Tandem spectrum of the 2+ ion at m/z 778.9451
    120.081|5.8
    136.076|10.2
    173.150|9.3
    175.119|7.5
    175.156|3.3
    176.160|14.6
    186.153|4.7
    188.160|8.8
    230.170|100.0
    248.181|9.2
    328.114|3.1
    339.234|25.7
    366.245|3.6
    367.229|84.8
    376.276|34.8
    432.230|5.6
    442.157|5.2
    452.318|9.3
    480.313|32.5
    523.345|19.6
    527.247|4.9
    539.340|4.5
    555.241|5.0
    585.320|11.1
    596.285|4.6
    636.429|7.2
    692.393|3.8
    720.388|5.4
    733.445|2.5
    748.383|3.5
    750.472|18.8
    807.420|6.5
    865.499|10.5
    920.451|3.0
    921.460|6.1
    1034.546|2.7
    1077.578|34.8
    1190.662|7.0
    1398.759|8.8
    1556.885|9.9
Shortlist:
1. (+229.16)-HLPNDDLFK(+229.16) (prob. 90%)
2. (+229.16)-HLPDNDLFK(+229.16) (prob. 10%)
Modifications: a TMT 6/10/11-plex tag on the N-terminus and a TMT 6/10/11-plex tag on K9 | Chemical formula: C66[13C]8H115N15[15N]2O19 | Precursor mass error: -0.5 ppm | Cleavages seen: 5 of 8 | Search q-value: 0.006 | Order not shown by the fragments: P3-D6
Peaks accounted for, assuming the first:
- y1, 376.28
- y2, 523.35
- y3, 636.43
- y7, 1077.58
- y8, 1190.66
- b1, 367.23
- b2, 480.31
- b6, 921.46
- b7, 1034.55
- y4-H2O, 733.45
- a1, 339.23
- a2, 452.32
- parent, 1556.89
- internal-PNDD, 442.16
- internal-PNDDL, 555.24
- immonium F, 120.08
- tag ion, 230.17

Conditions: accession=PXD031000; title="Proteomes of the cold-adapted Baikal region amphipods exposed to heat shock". The study compares the proteome response to acute heat shock in three amphipod species, two cold-adapted endemics and one widespread Holarctic species. Animals acclimated at 6 °C were exposed to 24.6 °C or kept at 6 °C for 24 h, with additional pre-exposure controls and a pooled reference, multiplexed by TMT 10-plex labelling. Conditions of this sample: organism: Eulimnogammarus cyaneus; material: whole body; mixed conditions: heat shock (24.6 °C, 24 h), control 6 °C before and after exposition, pooled reference. Peptides were produced with trypsin as the protease. Mass spectrometer: Q Exactive. Multiply charged fragments may be listed at their singly charged m/z, since the data were charge-deconvoluted.